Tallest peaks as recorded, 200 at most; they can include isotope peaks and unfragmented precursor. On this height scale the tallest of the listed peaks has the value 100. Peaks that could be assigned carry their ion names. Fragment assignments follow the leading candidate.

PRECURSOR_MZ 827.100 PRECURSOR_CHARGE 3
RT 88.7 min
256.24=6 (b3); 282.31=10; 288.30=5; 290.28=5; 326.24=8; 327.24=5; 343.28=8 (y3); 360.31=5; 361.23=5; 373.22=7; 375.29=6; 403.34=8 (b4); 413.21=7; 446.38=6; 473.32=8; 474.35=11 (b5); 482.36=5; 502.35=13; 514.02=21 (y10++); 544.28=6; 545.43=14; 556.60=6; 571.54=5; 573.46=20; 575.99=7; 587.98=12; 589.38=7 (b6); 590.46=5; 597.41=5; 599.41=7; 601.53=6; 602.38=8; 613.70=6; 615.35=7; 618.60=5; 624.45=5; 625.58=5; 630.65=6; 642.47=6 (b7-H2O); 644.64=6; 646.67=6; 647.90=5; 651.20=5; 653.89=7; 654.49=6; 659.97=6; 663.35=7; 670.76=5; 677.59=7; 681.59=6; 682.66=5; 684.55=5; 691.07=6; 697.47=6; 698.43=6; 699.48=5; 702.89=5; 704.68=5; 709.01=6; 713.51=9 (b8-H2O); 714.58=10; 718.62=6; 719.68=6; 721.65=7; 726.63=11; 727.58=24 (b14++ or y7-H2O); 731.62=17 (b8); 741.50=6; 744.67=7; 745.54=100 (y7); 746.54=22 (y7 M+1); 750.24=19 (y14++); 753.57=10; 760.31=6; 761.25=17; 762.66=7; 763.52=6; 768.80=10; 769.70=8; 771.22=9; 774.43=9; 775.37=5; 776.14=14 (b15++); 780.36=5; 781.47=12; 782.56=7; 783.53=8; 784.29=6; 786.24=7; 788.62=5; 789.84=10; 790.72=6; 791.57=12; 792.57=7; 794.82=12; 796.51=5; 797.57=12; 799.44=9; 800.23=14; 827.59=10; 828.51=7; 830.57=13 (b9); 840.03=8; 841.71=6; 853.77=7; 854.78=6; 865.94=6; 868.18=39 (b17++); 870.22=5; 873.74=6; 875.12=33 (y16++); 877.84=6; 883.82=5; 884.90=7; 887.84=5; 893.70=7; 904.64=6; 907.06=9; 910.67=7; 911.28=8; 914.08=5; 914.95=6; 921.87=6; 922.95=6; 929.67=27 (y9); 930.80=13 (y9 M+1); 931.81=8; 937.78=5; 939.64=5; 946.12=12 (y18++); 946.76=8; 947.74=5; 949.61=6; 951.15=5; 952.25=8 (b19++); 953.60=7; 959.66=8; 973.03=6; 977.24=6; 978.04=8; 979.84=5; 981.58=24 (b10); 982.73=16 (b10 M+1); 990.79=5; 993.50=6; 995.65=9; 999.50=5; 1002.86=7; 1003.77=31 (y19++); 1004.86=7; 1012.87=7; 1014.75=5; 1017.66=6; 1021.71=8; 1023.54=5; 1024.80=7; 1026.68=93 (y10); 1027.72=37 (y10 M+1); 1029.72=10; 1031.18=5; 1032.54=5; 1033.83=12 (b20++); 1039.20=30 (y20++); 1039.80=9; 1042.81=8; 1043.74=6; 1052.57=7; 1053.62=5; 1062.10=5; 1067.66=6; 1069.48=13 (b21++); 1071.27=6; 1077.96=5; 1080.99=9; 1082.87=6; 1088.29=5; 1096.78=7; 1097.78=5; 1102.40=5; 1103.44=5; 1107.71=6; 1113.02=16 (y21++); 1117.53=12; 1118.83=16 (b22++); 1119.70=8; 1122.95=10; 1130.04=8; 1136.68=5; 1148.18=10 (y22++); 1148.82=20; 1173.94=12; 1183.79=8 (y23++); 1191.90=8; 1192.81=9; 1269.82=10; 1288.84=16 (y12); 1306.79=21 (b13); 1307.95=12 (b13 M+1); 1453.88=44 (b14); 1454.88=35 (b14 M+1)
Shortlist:
1. IAAFADAAVEPIDFPIAPAYAVPK and a sodium ion in place of a proton (+21.982 Da), position not fixed by the fragments (90%)
Precursor neutral mass: 2478.278 Da

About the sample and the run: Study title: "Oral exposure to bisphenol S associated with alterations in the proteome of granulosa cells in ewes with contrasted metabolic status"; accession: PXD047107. Biological source: Ovis aries. Sample details: strain: Ile-de-France; material: granulosa cells from preovulatory follicles; fraction: gel band 1. The digesting enzyme was trypsin. MS used: LTQ Orbitrap Velos. Low-resolution MS/MS; allow 0.5 m/z on fragment masses.